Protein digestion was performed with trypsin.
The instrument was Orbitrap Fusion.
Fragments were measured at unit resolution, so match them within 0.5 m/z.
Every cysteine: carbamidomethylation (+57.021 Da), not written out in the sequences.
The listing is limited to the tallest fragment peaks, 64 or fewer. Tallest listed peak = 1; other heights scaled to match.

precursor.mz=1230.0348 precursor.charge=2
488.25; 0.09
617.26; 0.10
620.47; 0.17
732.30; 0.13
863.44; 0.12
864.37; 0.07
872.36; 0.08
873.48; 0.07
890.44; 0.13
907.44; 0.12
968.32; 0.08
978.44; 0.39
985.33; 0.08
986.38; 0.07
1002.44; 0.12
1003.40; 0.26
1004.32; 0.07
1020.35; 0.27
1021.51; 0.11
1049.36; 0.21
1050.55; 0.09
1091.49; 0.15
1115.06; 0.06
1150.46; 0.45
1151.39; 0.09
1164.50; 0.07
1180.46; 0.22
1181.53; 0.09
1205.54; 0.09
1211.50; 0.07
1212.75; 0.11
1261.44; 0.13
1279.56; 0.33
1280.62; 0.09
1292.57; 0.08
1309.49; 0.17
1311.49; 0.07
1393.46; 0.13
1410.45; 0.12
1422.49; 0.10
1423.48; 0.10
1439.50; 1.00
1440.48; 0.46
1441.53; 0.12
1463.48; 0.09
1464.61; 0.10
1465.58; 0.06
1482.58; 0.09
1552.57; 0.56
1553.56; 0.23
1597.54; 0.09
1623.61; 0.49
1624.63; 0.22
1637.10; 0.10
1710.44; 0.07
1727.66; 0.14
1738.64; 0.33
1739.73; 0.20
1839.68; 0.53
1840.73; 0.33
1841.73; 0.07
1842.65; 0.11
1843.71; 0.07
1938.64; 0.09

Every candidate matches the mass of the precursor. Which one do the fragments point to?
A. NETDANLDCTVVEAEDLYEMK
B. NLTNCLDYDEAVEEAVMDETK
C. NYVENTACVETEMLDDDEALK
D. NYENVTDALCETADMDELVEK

The answer is D. A count of matched b and y ions gives 2 for A, 4 for B, 8 for C and 23 for D.

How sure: 99%
Ions assigned: 488.25 y4 | 617.26 y5 | 732.30 y6 | 863.44 y7 | 864.37 y7 13C | 907.44 b8 | 978.44 y8 | 1002.44 b9-H2O | 1003.40 b9-NH3 | 1004.32 b9-NH3 13C | 1020.35 b9 | 1021.51 b9 13C | 1049.36 y9 | 1050.55 y9 13C | 1091.49 y19^2 | 1150.46 y10 | 1151.39 y10 13C | 1180.46 b10 | 1181.53 b10 13C | 1261.44 y11-H2O | 1279.56 y11 | 1280.62 y11 13C | 1309.49 b11 | 1393.46 b12-NH3 | 1410.45 b12 | 1422.49 y12-NH3 | 1423.48 y12-NH3 13C | 1439.50 y12 | 1440.48 y12 13C | 1463.48 b13-H2O | 1464.61 b13-NH3 | 1465.58 b13-NH3 13C | 1552.57 y13 | 1553.56 y13 13C | 1623.61 y14 | 1624.63 y14 13C | 1710.44 b15-NH3 | 1727.66 b15 | 1738.64 y15 | 1739.73 y15 13C | 1839.68 y16 | 1840.73 y16 13C | 1842.65 b16 | 1843.71 b16 13C